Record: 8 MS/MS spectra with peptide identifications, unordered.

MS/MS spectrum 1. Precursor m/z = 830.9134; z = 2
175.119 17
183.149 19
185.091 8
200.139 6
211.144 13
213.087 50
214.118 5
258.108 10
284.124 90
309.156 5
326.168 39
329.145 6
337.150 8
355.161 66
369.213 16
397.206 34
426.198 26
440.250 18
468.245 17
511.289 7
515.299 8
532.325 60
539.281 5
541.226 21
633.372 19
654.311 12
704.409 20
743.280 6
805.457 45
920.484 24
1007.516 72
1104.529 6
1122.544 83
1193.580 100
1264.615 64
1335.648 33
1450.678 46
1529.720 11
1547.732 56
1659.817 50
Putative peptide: IPDAAADSDTATPFLR - 99%
Ions assigned: 175.119 -> y1+; 532.325 -> y4+; 633.372 -> y5+; 704.409 -> y6+; 805.457 -> y7+; 920.484 -> y8+; 1007.516 -> y9+; 1122.544 -> y10+; 1193.580 -> y11+; 1264.615 -> y12+; 1335.648 -> y13+; 1450.678 -> y14+; 1547.732 -> y15+; 211.144 -> b2+; 326.168 -> b3+; 397.206 -> b4+; 468.245 -> b5+; 539.281 -> b6+; 654.311 -> b7+; 515.299 -> y4-NH3+; 1104.529 -> y10-H2O+; 1529.720 -> y15-H2O+; 183.149 -> a2+; 369.213 -> a4+; 440.250 -> a5+; 511.289 -> a6+; 185.091 -> internal PD-CO; 213.087 -> internal PD; 214.118 -> internal AAA; 258.108 -> internal DAA; 284.124 -> internal PDA; 329.145 -> internal DAAA; 355.161 -> internal PDAA; 426.198 -> internal PDAAA; 541.226 -> internal PDAAAD

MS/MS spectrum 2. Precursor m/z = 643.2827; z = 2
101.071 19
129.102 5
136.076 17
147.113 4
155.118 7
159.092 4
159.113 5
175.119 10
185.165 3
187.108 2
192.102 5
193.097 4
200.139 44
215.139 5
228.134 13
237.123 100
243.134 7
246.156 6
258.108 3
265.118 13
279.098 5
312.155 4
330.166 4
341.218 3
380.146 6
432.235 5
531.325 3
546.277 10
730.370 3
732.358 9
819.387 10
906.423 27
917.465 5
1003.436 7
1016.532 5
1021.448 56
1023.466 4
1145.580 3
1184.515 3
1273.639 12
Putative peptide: TYDSSWNWAR - 99%
Ions assigned: 175.119 -> y1+; 246.156 -> y2+; 432.235 -> y3+; 546.277 -> y4+; 732.358 -> y5+; 819.387 -> y6+; 906.423 -> y7+; 1021.448 -> y8+; 1184.515 -> y9+; 265.118 -> b2+; 380.146 -> b3+; 1003.436 -> y8-H2O+; 237.123 -> a2+; 279.098 -> internal YD; 136.076 -> Y immonium; 159.092 -> W immonium

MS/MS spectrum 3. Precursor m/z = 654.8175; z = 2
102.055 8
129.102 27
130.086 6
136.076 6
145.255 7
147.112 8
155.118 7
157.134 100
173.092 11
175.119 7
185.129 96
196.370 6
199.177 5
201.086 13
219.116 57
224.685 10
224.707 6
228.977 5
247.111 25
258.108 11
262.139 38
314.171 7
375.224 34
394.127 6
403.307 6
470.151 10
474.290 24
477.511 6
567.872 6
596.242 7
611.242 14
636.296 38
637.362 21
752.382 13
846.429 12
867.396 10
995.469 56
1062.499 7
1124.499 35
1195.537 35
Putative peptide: IAEGADDYVIDK - 99%
Ions assigned: 147.112 -> y1+; 262.139 -> y2+; 375.224 -> y3+; 474.290 -> y4+; 637.362 -> y5+; 752.382 -> y6+; 867.396 -> y7+; 995.469 -> y9+; 1124.499 -> y10+; 1195.537 -> y11+; 185.129 -> b2+; 314.171 -> b3+; 129.102 -> y1-H2O+; 130.086 -> y1-NH3+; 157.134 -> a2+; 173.092 -> internal AE-CO; 201.086 -> internal AE; 258.108 -> internal AEG; 394.127 -> internal DDY; 102.055 -> E immonium; 136.076 -> Y immonium

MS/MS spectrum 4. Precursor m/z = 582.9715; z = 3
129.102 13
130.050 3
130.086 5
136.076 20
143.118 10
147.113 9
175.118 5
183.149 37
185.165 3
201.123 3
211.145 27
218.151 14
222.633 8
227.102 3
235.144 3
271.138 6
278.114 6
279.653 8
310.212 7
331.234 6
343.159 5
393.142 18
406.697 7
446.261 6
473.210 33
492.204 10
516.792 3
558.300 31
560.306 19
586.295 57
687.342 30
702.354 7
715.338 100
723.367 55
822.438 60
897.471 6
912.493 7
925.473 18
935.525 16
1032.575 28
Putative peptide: SRDNLEPLVYNDIAK - 99%
Ions assigned: 147.113 -> y1+; 218.151 -> y2+; 331.234 -> y3+; 446.261 -> y4+; 560.306 -> y5+; 723.367 -> y6+; 822.438 -> y7+; 935.525 -> y8+; 1032.575 -> y9+; 516.792 -> y9++; 473.210 -> b4+; 586.295 -> b5+; 715.338 -> b6+; 406.697 -> b7++; 925.473 -> b8+; 129.102 -> y1-H2O+; 130.086 -> y1-NH3+; 201.123 -> y2-NH3+; 558.300 -> a5+; 687.342 -> a6+; 183.149 -> internal PL-CO; 211.145 -> internal PL; 227.102 -> internal EP; 278.114 -> internal YN; 310.212 -> internal PLV; 343.159 -> internal DNL; 393.142 -> internal YND; 136.076 -> Y immonium

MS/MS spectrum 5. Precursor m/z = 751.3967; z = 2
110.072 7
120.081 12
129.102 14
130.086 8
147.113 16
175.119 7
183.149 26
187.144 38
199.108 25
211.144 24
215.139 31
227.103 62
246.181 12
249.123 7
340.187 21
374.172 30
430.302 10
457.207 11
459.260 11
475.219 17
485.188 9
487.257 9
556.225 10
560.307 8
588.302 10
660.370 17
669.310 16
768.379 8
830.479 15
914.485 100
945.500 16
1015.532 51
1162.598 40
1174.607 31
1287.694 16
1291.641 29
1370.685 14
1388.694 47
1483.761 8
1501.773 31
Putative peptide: LPEFTPEEEALVK - 90%
Ions assigned: 147.113 -> y1+; 246.181 -> y2+; 430.302 -> y4+; 914.485 -> y8+; 1015.532 -> y9+; 1162.598 -> y10+; 1291.641 -> y11+; 1388.694 -> y12+; 211.144 -> b2+; 340.187 -> b3+; 487.257 -> b4+; 588.302 -> b5+; 129.102 -> y1-H2O+; 130.086 -> y1-NH3+; 1370.685 -> y12-H2O+; 183.149 -> a2+; 459.260 -> a4+; 560.307 -> a5+; 1501.773 -> precursor+; 199.108 -> internal TP; 227.103 -> internal PE; 249.123 -> internal FT; 374.172 -> internal PEF; 475.219 -> internal PEFT; 485.188 -> internal PEEE; 556.225 -> internal PEEEA; 669.310 -> internal PEEEAL; 120.081 -> F immonium

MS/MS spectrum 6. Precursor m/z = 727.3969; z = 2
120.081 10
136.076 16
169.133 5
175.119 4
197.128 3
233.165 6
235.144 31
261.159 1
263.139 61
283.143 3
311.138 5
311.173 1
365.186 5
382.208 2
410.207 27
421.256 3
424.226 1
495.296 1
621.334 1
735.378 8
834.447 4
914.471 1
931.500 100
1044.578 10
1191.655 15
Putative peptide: VYFLPVNAEFVR - 99%
Ions assigned: 175.119 -> y1+; 421.256 -> y3+; 621.334 -> y5+; 735.378 -> y6+; 834.447 -> y7+; 931.500 -> y8+; 1044.578 -> y9+; 1191.655 -> y10+; 263.139 -> b2+; 410.207 -> b3+; 914.471 -> y8-NH3+; 235.144 -> a2+; 382.208 -> a3+; 169.133 -> internal PV-CO; 197.128 -> internal PV; 233.165 -> internal FL-CO; 261.159 -> internal FL; 283.143 -> internal YF-CO; 311.138 -> internal YF; 311.173 -> internal PVN; 424.226 -> internal YFL; 120.081 -> F immonium; 136.076 -> Y immonium

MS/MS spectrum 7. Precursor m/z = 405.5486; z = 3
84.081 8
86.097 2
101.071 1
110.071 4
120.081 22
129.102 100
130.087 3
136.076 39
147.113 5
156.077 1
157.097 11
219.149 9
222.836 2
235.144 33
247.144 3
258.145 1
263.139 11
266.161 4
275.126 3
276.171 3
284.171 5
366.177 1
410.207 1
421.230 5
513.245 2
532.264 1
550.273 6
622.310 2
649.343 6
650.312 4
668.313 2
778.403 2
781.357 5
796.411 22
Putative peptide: GVYVFVEHHK - 99%
Ions assigned: 147.113 -> y1+; 284.171 -> y2+; 421.230 -> y3+; 550.273 -> y4+; 649.343 -> y5+; 796.411 -> y6+; 157.097 -> b2+; 130.087 -> y1-NH3+; 266.161 -> y2-H2O+; 532.264 -> y4-H2O+; 778.403 -> y6-H2O+; 129.102 -> a2+; 219.149 -> internal VF-CO; 235.144 -> internal VY-CO; 247.144 -> internal VF; 263.139 -> internal VY; 275.126 -> internal HH; 366.177 -> internal VEH; 410.207 -> internal YVF; 513.245 -> internal FVEH; 84.081 -> K-NH3 immonium; 110.071 -> H immonium; 120.081 -> F immonium; 136.076 -> Y immonium

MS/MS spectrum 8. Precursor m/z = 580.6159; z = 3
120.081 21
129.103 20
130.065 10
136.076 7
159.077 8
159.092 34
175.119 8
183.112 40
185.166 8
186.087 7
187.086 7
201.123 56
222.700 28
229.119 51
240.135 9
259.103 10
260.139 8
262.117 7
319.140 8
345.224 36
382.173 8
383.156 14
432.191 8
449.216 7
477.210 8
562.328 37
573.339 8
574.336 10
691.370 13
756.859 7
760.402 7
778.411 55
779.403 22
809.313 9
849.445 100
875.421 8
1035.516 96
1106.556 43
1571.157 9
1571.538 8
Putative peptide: LDSGNFAWASEGTTRK - 90%
Ions assigned: 562.328 -> y5+; 691.370 -> y6+; 778.411 -> y7+; 849.445 -> y8+; 1035.516 -> y9+; 1106.556 -> y10+; 229.119 -> b2+; 129.103 -> y1-H2O+; 760.402 -> y7-H2O+; 201.123 -> a2+; 159.077 -> internal AS; 259.103 -> internal SGN; 262.117 -> internal NF; 319.140 -> internal GNF; 120.081 -> F immonium; 159.092 -> W immonium

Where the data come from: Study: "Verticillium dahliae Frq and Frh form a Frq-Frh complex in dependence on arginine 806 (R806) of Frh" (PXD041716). Source organism: Verticillium dahliae JR2. The study tests whether the clock proteins Frq and Frh of the plant pathogenic fungus Verticillium dahliae form a complex, and whether this depends on arginine 806 of Frh. GFP pull-downs from strains expressing Frh-GFP or Frh(R806H)-GFP were compared with a wild-type control carrying free GFP, in three biological replicates. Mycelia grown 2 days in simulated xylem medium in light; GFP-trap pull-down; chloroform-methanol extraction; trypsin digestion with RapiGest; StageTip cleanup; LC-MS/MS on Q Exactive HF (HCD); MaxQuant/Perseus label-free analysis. The peptides result from digestion with trypsin. Instrument of acquisition: Q Exactive HF. Where isotope peaks gave a fragment's charge, it was converted to its singly charged m/z.